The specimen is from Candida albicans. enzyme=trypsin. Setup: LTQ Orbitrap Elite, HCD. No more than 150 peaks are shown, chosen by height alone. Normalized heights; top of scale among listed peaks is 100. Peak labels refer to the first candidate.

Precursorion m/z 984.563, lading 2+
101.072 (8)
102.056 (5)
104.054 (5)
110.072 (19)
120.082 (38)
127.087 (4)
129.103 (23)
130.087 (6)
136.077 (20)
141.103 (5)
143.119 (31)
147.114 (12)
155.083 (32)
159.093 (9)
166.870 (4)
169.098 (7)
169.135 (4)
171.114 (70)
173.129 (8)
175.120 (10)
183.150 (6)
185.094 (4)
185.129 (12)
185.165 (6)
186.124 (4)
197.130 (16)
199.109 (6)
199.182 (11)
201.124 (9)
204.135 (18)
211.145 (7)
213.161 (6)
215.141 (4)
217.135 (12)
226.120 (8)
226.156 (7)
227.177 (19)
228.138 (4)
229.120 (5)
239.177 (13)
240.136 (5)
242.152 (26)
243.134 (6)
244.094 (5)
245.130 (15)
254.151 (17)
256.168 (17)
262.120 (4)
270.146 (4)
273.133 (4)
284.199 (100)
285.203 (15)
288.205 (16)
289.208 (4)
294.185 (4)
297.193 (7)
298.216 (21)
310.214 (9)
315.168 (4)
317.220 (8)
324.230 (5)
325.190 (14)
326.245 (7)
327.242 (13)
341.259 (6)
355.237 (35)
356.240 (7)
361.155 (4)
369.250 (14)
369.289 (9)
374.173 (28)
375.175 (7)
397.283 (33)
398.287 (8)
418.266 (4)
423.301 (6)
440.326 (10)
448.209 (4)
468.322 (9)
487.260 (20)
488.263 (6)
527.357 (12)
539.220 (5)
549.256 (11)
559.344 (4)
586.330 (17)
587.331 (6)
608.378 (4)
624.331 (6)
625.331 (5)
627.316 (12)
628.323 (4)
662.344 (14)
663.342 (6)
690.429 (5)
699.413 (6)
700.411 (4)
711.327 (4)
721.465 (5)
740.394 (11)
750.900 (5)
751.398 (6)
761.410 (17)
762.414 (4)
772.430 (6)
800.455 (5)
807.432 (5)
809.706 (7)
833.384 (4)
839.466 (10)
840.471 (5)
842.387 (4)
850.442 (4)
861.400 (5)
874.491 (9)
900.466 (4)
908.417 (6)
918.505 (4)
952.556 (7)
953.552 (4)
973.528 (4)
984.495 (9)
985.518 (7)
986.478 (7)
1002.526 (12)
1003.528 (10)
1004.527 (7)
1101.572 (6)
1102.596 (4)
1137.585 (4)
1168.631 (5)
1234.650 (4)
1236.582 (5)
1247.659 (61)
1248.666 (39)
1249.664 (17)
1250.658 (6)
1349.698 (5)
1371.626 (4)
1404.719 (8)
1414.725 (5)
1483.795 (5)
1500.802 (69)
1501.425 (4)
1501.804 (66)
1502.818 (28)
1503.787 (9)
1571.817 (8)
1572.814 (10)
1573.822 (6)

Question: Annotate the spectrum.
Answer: y1+ (147.114), y2+ (204.135), y4+ (448.209), y5+ (549.256), y6+ (662.344), y7+ (761.410), y8+ (874.491), y11+ (1247.659), y11++ (624.331), y14+ (1500.802), y14++ (750.900), b2+ (171.114), b3+ (284.199), b4+ (397.283), b5+ (468.322), b8+ (721.465), y1-H2O+ (129.103), y1-NH3+ (130.087), y2-H2O+ (186.124), y3-H2O+ (315.168), a2+ (143.119), a4+ (369.289), a5+ (440.326), internal-APG (226.120), internal-PGV (254.151), internal-LLA (298.216), internal-APGV (325.190), internal-VLL (326.245), internal-PFE (374.173), internal-PFEI (487.260), internal-PFEIV (586.330), internal-PGVPFE (627.316), internal-PFEIVL (699.413), imm(E) (102.056), imm(F) (120.082), b3+ M+1 (285.203), internal-PFE M+1 (375.175), b4+ M+1 (398.287), internal-PFEI M+1 (488.263), internal-PFEIV M+1 (587.331), internal-PGVPFE M+1 (628.323), y6+ M+1 (663.342), internal-PFEIVL M+1 (700.411), y14++ M+1 (751.398), y7+ M+1 (762.414), y11+ M+1 (1248.666), y11+ M+2 (1249.664), y11+ M+3 (1250.658), y14+ M+1 (1501.804), y14+ M+2 (1502.818)

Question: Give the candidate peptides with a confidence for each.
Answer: AVLLAPGVPFEIVLTDEGK (firm)

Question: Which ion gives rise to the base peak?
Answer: m/z: 284.199 | Ion: b3+ | Description: the first 3 residues (AVL), charge 1+